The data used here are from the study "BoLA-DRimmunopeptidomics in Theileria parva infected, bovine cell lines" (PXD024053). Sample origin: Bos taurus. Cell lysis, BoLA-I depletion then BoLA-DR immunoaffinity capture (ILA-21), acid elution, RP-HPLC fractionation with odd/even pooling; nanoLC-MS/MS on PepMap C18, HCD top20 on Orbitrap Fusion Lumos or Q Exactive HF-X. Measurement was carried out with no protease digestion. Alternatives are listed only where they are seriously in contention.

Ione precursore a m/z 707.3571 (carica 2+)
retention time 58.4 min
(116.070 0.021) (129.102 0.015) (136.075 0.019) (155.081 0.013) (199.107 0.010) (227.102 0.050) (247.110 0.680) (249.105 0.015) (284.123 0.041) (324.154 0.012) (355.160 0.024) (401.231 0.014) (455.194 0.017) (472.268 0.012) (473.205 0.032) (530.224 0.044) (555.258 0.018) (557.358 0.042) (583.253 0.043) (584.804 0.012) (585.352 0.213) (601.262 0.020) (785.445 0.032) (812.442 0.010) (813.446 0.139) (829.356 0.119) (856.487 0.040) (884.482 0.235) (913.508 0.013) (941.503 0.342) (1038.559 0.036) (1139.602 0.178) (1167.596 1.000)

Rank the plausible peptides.
LMRALPMAGPEPM - 0.99

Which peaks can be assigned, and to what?
155.08 internal GP | 199.11 internal PE-CO | 227.10 internal PE | 247.11 y2 | 284.12 internal GPE | 324.15 internal PEP | 355.16 internal AGPE | 401.23 b3 | 455.19 y4-H2O | 472.27 b4 | 473.21 y4 | 530.22 y5 | 557.36 a5 | 583.25 y6-H2O | 585.35 b5 | 601.26 y6 | 785.45 a7 | 813.45 b7 | 829.36 y8 | 856.49 a8 | 884.48 b8 | 913.51 a9 | 941.50 b9 | 1038.56 b10 | 1139.60 a11 | 1167.60 b11

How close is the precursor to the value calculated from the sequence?
Taking 707.3562 as the calculated m/z, the error equals +1.3 ppm.

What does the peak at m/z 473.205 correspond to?
What appears at m/z 473.205 is y4, namely the last 4 residues (PEPM), charge 1+.